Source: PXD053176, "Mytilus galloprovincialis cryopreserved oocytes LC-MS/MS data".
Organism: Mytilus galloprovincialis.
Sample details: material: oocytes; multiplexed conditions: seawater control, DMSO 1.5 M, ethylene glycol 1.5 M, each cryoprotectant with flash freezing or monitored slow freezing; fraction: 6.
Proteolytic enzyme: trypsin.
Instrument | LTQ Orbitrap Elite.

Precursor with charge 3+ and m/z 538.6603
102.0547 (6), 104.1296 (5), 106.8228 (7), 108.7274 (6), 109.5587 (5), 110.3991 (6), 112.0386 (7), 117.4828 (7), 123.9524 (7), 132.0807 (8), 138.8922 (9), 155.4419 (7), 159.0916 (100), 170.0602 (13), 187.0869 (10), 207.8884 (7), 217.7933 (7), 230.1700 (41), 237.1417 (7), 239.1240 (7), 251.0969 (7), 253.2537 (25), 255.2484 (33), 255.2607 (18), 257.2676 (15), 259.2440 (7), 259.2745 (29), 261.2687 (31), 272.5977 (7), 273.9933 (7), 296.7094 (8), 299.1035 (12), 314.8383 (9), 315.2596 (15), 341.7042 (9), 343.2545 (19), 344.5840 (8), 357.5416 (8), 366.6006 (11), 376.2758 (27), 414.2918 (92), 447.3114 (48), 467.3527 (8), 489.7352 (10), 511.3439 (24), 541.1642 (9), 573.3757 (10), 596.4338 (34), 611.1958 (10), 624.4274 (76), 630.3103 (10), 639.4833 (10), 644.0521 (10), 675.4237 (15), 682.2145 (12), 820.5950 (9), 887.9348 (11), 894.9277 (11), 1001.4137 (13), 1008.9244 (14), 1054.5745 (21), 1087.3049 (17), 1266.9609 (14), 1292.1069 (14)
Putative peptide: (+229.16)-LAPIWEDLAK(+229.16) - 99%
Theoretical neutral mass: 1612.9594 Da
Precursor error: -0.2 ppm
Matched intensity: 48%
Bond coverage: 8 of 9
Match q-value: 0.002
Taxon: Mytilus galloprovincialis
Residues whose order the peaks leave open: W5-E6
What each peak is:
imm E 102.0547
imm W 159.0916
cleaved tag 230.1700
a1 315.2596
b1 343.2545
y1 376.2758
b2 414.2918
y2 447.3114
b3 511.3439
a4 596.4338
b4 624.4274
y4 675.4237
b7 1054.5745